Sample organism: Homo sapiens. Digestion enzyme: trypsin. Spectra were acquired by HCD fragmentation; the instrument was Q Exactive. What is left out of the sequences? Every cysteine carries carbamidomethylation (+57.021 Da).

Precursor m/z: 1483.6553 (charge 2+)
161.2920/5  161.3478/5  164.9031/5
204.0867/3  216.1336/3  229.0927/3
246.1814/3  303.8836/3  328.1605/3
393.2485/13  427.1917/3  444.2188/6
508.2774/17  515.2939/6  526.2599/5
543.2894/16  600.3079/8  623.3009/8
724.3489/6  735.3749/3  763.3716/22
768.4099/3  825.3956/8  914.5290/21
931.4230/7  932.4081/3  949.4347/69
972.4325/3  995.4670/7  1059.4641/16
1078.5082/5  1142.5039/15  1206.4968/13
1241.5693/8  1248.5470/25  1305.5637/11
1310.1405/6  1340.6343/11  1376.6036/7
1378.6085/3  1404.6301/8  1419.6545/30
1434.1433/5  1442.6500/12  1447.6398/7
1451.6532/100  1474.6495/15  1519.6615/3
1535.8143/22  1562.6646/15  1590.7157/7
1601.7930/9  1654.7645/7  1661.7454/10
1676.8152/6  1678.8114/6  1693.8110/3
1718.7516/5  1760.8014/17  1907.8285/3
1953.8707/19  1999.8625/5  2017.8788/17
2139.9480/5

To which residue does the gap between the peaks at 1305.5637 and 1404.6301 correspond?
The gap equals 99.0664 and corresponds to valine (V), which has a residue mass of 99.0684.

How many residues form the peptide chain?
28 amino acid residues.

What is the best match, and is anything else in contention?
1. SKGGNVGYGEPSDQADVVM[+15.9949]SM[+15.9949]TTDDFVK, near certain

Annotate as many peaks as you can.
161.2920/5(?)  161.3478/5(?)  164.9031/5(?)
204.0867/3(?)  216.1336/3(b2)  229.0927/3(int GGN)
246.1814/3(y2)  303.8836/3(?)  328.1605/3(int GGNV)
393.2485/13(y3)  427.1917/3(b5-NH3)  444.2188/6(b5)
508.2774/17(y4)  515.2939/6(a6)  526.2599/5(b6-NH3)
543.2894/16(b6)  600.3079/8(b7)  623.3009/8(y5)
724.3489/6(y6)  735.3749/3(a8)  763.3716/22(b8)
768.4099/3(?)  825.3956/8(y7)  914.5290/21(?)
931.4230/7(b10-H2O)  932.4081/3(b10-NH3)  949.4347/69(b10)
972.4325/3(y8)  995.4670/7(y9-CH4SO)  1059.4641/16(y9)
1078.5082/5(?)  1142.5039/15(y10-CH4SO)  1206.4968/13(y10)
1241.5693/8(y11-CH4SO)  1248.5470/25(b13)  1305.5637/11(y11)
1310.1405/6(?)  1340.6343/11(y12-CH4SO)  1376.6036/7(b14)
1378.6085/3(?)  1404.6301/8(y12)  1419.6545/30(a15)
1434.1433/5(?)  1442.6500/12(?)  1447.6398/7(b15)
1451.6532/100(precursor-CH4SO++)  1474.6495/15(precursor-H2O++)  1519.6615/3(y13)
1535.8143/22(?)  1562.6646/15(b16)  1590.7157/7(?)
1601.7930/9(?)  1654.7645/7(y15-CH4SO)  1661.7454/10(b17)
1676.8152/6(?)  1678.8114/6(?)  1693.8110/3(?)
1718.7516/5(y15)  1760.8014/17(b18)  1907.8285/3(b19)
1953.8707/19(y18-CH4SO)  1999.8625/5(y18-H2O)  2017.8788/17(y18)
2139.9480/5(?)

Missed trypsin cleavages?
Cleavage did not occur after K2; the total is 1.

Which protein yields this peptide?
Hydroxysteroid dehydrogenase-like protein 2 (HSDL2, Q6YN16), residues 351 to 378.

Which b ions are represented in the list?
b2, b5, b6, b7, b8, b10, b13, b14, b15, b16, b17, b18 and b19.

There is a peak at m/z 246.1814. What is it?
The peak at m/z 246.1814 is y2: the last 2 residues (VK), charge 1+.